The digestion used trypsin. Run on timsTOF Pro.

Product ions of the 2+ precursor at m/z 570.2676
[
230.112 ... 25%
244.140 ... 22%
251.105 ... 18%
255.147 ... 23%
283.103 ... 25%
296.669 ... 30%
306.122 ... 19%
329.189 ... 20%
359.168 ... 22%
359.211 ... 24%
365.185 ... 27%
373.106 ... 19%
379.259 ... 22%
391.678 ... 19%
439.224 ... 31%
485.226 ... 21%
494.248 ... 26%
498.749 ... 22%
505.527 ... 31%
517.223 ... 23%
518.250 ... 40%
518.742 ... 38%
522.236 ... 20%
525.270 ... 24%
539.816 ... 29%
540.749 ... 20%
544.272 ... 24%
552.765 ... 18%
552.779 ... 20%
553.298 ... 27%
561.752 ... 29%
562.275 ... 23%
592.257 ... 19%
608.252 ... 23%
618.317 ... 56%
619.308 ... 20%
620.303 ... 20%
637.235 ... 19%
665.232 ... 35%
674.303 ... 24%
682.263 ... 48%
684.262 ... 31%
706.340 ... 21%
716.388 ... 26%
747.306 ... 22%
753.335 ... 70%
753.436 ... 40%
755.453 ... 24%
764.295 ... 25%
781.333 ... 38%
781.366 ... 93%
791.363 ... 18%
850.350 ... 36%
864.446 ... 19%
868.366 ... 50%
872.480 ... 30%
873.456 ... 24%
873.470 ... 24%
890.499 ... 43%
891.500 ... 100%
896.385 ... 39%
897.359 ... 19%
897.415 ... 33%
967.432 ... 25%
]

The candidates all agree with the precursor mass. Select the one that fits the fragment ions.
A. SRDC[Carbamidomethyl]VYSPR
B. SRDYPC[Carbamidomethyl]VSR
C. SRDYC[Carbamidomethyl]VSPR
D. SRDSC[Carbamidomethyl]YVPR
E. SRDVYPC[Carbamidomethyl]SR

Choose C, SRDYC[Carbamidomethyl]VSPR.

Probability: 99%
Fragment annotation:
ion	m/z
b2	244.140
y2-NH3	255.147
b3	359.168
y3	359.211
b4	522.236
prec-NH3(2+)	561.752
b5-NH3	665.232
b5	682.263
a6	753.335
b6-NH3	764.295
b6	781.333
y6	781.366
b7-H2O	850.350
b7	868.366
y7	896.385